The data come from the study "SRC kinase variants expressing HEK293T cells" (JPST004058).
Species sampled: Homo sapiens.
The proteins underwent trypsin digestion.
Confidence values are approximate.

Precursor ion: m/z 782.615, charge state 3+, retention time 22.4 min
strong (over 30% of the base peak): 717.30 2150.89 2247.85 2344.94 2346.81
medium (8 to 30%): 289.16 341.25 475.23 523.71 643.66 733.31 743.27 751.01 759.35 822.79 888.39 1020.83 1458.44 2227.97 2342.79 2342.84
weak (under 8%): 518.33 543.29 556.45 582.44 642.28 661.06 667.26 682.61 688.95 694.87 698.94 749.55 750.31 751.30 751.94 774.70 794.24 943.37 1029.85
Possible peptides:
* RIAC[Carbamidomethyl]EEEFS[Phospho]DS[Phospho]EEEGEGGR: strong, 90%
Modified residues: carbamidomethylation on C4, phosphorylation on S9 and phosphorylation on S11 | Elemental formula: C86H134N26O45P2S | Calculated monoisotopic mass: 2344.8192 Da | Share of listed intensity explained: 22% | Cleavages seen: 5 of 18 | Protein: Histone deacetylase 1 (HDAC1, Q13547) | Residues: 413-431 | Taxon: Homo sapiens | Order taken from the database: R1-E6, F8-E12, G15-E16, G17-R19
Assignments:
y3+: 289.16
y5+: 475.23
y10-H3PO4++: 523.71
y7+: 733.31
b6+: 759.35
y13++: 794.24
b13-H3PO4++: 822.79
b7+: 888.39
b16-NH3++: 1020.83
y12+: 1458.44